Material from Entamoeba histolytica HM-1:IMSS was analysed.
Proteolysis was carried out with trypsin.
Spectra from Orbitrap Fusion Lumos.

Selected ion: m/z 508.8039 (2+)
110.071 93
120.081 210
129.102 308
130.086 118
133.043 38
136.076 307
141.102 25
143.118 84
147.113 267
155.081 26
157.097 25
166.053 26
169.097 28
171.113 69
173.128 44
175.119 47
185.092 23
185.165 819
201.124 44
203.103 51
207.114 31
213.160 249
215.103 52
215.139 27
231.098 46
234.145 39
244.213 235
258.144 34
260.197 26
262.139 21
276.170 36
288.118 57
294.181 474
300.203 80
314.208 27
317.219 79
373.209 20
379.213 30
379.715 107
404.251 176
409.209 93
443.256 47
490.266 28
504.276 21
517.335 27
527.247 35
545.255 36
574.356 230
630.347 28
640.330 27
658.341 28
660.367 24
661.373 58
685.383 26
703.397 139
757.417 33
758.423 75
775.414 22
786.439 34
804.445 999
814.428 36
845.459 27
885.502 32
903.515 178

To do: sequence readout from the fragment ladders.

Precursor m/z 508.8039, charge 2+, neutral mass 1015.593 Da.

y ions: C-terminus first, starting mass water plus a proton (19.018):
y1 147.113: +128.095 = K
y2 260.197: +113.084 = L/I
y3 317.219: +57.022 = G
y4 404.251: +87.032 = S
y5 517.335: +113.084 = L/I
y6 574.356: +57.021 = G
y7 703.397: +129.041 = E
y8 804.445: +101.048 = T
y9 903.515: +99.070 = V
Remainder from the last y ion to MH+: 113.09 = L/I

b ions: N-terminus first, starting mass one proton (1.007):
b2 213.160: +212.153 = perhaps L/I + V (order unknown)
b3 314.208: +101.048 = T

Peptide matched to the spectrum: IVTEGISGLK, computed mass 1015.591 Da. The masses do not tell L from I, so that choice is not read from the ladders.

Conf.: confident, 99%
Fragment annotation:
| m/z | ion |
|---|---|
| 147.11 | y1 |
| 260.20 | y2 |
| 317.22 | y3 |
| 404.25 | y4 |
| 517.34 | y5 |
| 574.36 | y6 |
| 703.40 | y7 |
| 804.45 | y8 |
| 903.52 | y9 |
| 213.16 | b2 |
| 314.21 | b3 |
| 129.10 | y1-H2O |
| 130.09 | y1-NH3 |
| 685.38 | y7-H2O |
| 786.44 | y8-H2O |
| 885.50 | y9-H2O |
| 185.17 | a2 |
| 173.13 | internal VT-CO |
| 201.12 | internal VT |
| 203.10 | internal TE-CO |
| 231.10 | internal TE |
| 288.12 | internal TEG |
Another precursor seems to contribute: GLSPGVDLTR, 2+, precursor 507.78. Ions: b2 171.11, y1 175.12, b3 258.14, y4 504.28, y6 660.37, y7 757.42